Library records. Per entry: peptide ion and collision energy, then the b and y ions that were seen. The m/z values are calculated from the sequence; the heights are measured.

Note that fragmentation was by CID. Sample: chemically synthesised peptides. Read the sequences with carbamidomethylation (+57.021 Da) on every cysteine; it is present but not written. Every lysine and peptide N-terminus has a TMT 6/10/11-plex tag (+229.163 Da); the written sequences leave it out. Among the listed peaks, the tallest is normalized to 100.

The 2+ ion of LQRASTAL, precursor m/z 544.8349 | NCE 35
203.139	7	y(2)+
343.254	20	b(1)+
349.729	6	b(4)++
373.711	1	y(7)++
391.219	1	y(4)+
393.245	15	b(5)++
443.769	54	b(6)++
462.256	12	y(5)+
471.313	17	b(2)+
479.288	100	b(7)++
618.357	9	y(6)+
627.414	4	b(3)+
698.451	3	b(4)+
746.416	32	y(7)+
785.483	4	b(5)+
886.531	8	b(6)+
957.568	7	b(7)+

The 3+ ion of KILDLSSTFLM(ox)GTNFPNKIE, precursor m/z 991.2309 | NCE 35
415.253	3	y(5)++
464.815	14	b(4)++
488.787	2	y(6)++
521.357	3	b(5)++
564.873	4	b(6)++
587.428	3	b(1)+
608.389	4	b(7)++
618.402	4	y(3)+
624.843	2	y(9)++
658.913	9	b(8)++
698.361	4	y(10)++
700.512	2	b(2)+
732.445	34	y(4)+
754.903	4	y(11)++
788.989	54	b(10)++
813.596	3	b(3)+
828.437	7	y(12)++
829.498	89	y(5)+
862.507	55	b(11)++
878.961	2	y(13)++
891.018	17	b(12)++
922.477	1	y(14)++
928.623	13	b(4)+
941.542	15	b(13)++
976.567	17	y(6)+
998.563	10	b(14)++
1022.535	1	y(16)++
1041.707	8	b(5)+
1072.097	100	b(15)++
1090.609	20	y(7)+
1120.624	2	b(16)++
1128.739	5	b(6)+
1177.645	3	b(17)++
1191.657	8	y(8)+
1215.771	4	b(7)+
1248.679	27	y(9)+
1316.819	4	b(8)+
1395.714	8	y(10)+
1463.887	5	b(9)+
1508.798	4	y(11)+
1576.971	8	b(10)+
1724.007	3	b(11)+

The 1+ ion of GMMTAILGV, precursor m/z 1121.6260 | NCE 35
418.232	3	b(2)+
549.273	6	b(3)+
650.320	13	b(4)+
721.357	46	b(5)+
834.442	90	b(6)+
835.442	3	y(8)+
947.526	100	b(7)+
1004.547	38	b(8)+

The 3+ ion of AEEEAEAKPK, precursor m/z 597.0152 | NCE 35
301.207	7	b(1)+
376.276	14	y(1)+
415.797	9	y(3)++
430.250	15	b(2)+
451.315	89	y(4)++
473.328	87	y(2)+
515.837	11	y(5)++
551.355	52	y(6)++
559.292	18	b(3)+
615.877	15	y(7)++
658.859	100	b(8)++
680.398	22	y(8)++
688.335	24	b(4)+
707.385	3	b(9)++
744.919	18	y(9)++
759.372	13	b(5)+
830.586	4	y(3)+
888.415	32	b(6)+
901.624	4	y(4)+
959.452	9	b(7)+
1030.666	1	y(5)+
1101.703	1	y(6)+
1316.710	2	b(8)+

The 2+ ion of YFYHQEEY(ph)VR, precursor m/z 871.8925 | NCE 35
388.155	1	y(5)++
393.234	23	b(1)+
452.184	1	y(6)++
484.745	5	b(5)++
517.217	16	y(3)+
520.714	2	y(7)++
540.302	29	b(2)+
549.266	6	b(6)++
602.245	2	y(8)++
613.788	7	b(7)++
646.260	18	y(4)+
675.779	15	y(9)++
703.365	30	b(3)+
735.302	9	b(8)++
775.302	8	y(5)+
784.837	9	b(9)++
840.424	100	b(4)+
903.361	1	y(6)+
968.483	17	b(5)+
1040.420	32	y(7)+
1097.525	22	b(6)+
1203.483	22	y(8)+
1226.568	12	b(7)+
1350.551	18	y(9)+
1469.598	4	b(8)+
1568.666	12	b(9)+

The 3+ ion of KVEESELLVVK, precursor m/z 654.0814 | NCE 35
343.752	2	b(2)++
376.276	21	y(1)+
408.273	8	b(3)++
472.794	13	b(4)++
475.344	46	y(2)+
516.310	7	b(5)++
573.353	3	y(8)++
574.413	42	y(3)+
580.832	48	b(6)++
587.428	2	b(1)+
637.374	90	b(7)++
686.497	3	b(2)+
687.497	22	y(4)+
693.916	100	b(8)++
743.450	55	b(9)++
792.984	13	b(10)++
800.581	8	y(5)+
929.623	2	y(6)+
1016.655	3	y(7)+
1145.698	1	y(8)+
1160.656	2	b(6)+
1273.740	1	b(7)+
1386.824	1	b(8)+

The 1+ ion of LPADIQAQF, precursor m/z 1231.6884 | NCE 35
343.254	3	b(1)+
440.307	2	b(2)+
493.241	2	y(4)+
511.344	6	b(3)+
626.371	100	b(4)+
739.455	33	b(5)+
867.514	59	b(6)+
889.441	55	y(8)+
938.551	54	b(7)+
1066.609	83	b(8)+

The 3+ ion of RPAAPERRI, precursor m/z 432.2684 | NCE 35
222.656	6	y(3)++
313.203	6	b(4)++
426.250	100	b(6)++
483.324	11	b(2)+
504.301	17	b(7)++

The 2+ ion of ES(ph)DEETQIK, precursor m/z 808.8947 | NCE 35
359.213	22	b(1)+
376.276	59	y(1)+
488.779	2	y(6)++
489.360	26	y(2)+
526.211	10	b(2)+
617.418	16	y(3)+
641.238	52	b(3)+
718.466	57	y(4)+
770.281	28	b(4)+
847.509	28	y(5)+
899.323	25	b(5)+
976.551	100	y(6)+
1000.371	2	b(6)+
1091.578	57	y(7)+
1128.430	8	b(7)+
1241.514	27	b(8)+
1258.577	10	y(8)+

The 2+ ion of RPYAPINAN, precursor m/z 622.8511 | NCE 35
204.098	1	y(2)+
318.141	3	y(3)+
359.216	4	b(4)++
386.271	13	b(1)+
407.742	8	b(5)++
464.284	13	b(6)++
483.324	1	b(2)+
521.306	100	b(7)++
528.278	14	y(5)+
556.824	66	b(8)++
599.315	6	y(6)+
646.387	4	b(3)+
717.424	23	b(4)+
814.477	1	b(5)+
859.431	8	y(8)+
927.561	16	b(6)+
1041.604	8	b(7)+
1112.641	3	b(8)+